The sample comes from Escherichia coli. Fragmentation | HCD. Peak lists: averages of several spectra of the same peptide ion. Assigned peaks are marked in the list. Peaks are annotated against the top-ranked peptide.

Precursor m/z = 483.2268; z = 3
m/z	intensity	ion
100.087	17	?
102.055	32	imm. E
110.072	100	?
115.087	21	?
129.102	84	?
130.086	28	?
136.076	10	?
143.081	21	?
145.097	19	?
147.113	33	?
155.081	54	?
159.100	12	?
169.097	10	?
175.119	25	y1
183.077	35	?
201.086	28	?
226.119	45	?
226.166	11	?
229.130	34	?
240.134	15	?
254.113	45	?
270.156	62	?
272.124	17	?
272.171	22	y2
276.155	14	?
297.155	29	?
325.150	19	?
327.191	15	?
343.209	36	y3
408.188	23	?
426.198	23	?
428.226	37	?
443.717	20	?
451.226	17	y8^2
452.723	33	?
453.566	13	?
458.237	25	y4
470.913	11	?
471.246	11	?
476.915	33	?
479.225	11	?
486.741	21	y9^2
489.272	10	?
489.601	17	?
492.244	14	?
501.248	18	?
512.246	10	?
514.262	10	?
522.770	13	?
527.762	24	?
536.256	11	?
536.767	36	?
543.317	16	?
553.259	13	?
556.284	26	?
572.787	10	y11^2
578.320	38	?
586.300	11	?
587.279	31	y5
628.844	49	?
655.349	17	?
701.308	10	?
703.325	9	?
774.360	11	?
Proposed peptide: E[Dioxidation]AAATAGEKEDAPR
Assignment confidence: 90%
Alternatives: none in contention
Mods: dioxidation on E1
Calculated mass: 1446.6587 Da
From protein: RNA chaperone ProQ (proQ, P45577)